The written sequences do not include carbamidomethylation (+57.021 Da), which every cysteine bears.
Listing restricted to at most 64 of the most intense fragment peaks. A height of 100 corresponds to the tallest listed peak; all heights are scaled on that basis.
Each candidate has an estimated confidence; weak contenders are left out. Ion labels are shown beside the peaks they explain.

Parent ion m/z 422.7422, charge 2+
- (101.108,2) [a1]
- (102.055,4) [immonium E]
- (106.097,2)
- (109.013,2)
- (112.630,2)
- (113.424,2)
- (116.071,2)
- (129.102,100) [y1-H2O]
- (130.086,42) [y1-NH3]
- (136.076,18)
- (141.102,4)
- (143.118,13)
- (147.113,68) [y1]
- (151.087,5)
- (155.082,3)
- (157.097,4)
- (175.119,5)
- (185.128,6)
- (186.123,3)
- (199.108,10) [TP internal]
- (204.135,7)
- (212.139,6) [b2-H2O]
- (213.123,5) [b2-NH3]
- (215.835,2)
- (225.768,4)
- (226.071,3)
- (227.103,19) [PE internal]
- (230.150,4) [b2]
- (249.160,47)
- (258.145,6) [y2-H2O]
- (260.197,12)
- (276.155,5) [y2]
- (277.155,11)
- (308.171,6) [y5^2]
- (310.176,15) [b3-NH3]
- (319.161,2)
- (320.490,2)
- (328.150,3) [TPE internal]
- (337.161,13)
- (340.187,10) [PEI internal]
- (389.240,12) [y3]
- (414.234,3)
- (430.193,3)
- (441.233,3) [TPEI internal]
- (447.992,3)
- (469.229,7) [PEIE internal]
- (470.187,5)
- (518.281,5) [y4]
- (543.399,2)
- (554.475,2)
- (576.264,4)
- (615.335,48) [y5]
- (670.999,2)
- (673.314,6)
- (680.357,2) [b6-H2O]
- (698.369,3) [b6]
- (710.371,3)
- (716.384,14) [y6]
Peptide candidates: {"KTPEIEK": "firm, 99%"}
Mods: none | Chemical formula: C37H65N9O13 | Monoisotopic mass: 843.4702 Da | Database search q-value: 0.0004

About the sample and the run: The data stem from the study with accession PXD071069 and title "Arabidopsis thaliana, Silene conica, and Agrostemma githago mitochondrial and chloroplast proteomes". Sample details: organism: Arabidopsis thaliana; strain: Col-0; material: purified chloroplasts from rosette leaves; time: about 9 weeks after sowing; medium: potting mix, short day (10 h light); extract: PreOmics iST lysis, S-trap tryptic digest. Enzyme: trypsin. Instrument = Q Exactive HF; fragmentation = HCD.